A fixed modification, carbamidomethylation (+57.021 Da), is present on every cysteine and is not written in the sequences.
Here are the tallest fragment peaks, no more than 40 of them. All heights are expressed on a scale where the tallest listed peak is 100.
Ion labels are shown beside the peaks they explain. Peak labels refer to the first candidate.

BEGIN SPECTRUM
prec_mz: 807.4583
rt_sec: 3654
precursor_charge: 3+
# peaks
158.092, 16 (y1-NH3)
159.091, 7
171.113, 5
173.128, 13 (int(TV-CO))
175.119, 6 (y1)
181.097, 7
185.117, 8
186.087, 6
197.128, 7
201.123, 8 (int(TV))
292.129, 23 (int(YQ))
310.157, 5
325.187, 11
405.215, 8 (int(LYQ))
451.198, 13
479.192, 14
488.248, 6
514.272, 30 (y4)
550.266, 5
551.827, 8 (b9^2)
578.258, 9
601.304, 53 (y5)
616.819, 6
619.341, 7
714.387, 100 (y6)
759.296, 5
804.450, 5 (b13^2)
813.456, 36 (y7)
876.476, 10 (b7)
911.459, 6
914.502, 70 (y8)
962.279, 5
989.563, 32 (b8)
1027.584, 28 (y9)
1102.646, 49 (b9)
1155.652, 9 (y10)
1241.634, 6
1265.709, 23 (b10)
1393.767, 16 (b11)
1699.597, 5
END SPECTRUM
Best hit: KLIEYQTLLYQITVISPNQR, 99%
Formula: C111H182N28O32; Calculated mass: 2419.3475 Da; Bond coverage: 11 of 19; Measured neutral mass: 2419.353 Da; Order not shown by the fragments: K1-T7, P17-Q19

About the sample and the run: The sample was taken from Drosophila melanogaster. Ovaries lysed in SDS, acetone precipitated, urea denatured, reduced, alkylated, trypsin digested; biotinylated peptides enriched on streptavidin beads and eluted with acetonitrile/TFA; label-free LC-MS/MS on Orbitrap Eclipse. Sample details: material: ovary; extract: streptavidin-enriched biotinylated peptides. Protein digestion was performed with trypsin. Mass spectrometer Orbitrap Eclipse, fragmentation HCD.